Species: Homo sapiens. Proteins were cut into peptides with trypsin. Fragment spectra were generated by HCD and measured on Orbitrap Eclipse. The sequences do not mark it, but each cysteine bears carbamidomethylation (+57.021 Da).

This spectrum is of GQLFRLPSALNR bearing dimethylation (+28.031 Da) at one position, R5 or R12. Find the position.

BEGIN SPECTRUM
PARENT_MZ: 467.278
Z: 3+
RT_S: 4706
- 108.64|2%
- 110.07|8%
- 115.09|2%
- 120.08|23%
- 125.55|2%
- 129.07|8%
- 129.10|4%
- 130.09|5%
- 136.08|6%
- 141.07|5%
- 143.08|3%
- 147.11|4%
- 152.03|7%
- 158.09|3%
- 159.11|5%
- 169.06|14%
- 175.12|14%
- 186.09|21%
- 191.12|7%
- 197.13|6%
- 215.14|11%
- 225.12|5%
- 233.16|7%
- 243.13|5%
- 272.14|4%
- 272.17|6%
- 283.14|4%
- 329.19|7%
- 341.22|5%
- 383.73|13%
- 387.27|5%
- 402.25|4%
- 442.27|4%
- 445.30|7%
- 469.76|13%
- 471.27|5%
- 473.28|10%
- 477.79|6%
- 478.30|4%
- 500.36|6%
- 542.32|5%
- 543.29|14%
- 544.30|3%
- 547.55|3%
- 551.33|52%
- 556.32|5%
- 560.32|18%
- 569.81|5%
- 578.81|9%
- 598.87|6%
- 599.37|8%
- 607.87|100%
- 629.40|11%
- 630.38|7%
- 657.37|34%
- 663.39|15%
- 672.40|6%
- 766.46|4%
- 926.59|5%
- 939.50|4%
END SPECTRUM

Placement on R5 fits y1 at 175.12, y5 at 560.32 and y6 at 657.37; placement on R12 does not. With the modification at R5, the peptide reads GQLFR(me2)LPSALNR.

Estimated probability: 0.90
Fragment matches: {"y1": 175.12, "y3": 402.25, "y4": 473.28, "y5": 560.32, "y6": 657.37, "y6(2+)": 329.19, "y8(2+)": 477.79, "y9(2+)": 551.33, "y10(2+)": 607.87, "b2": 186.09, "b5": 630.38, "y2-17": 272.14, "y5-17": 543.29, "y9-18(2+)": 542.32, "y10-18(2+)": 598.87, "y10-17(2+)": 599.37, "y11-17(2+)": 663.39, "b2-17": 169.06, "a2": 158.09, "internal LFR(me2)": 445.30, "imm(F)": 120.08}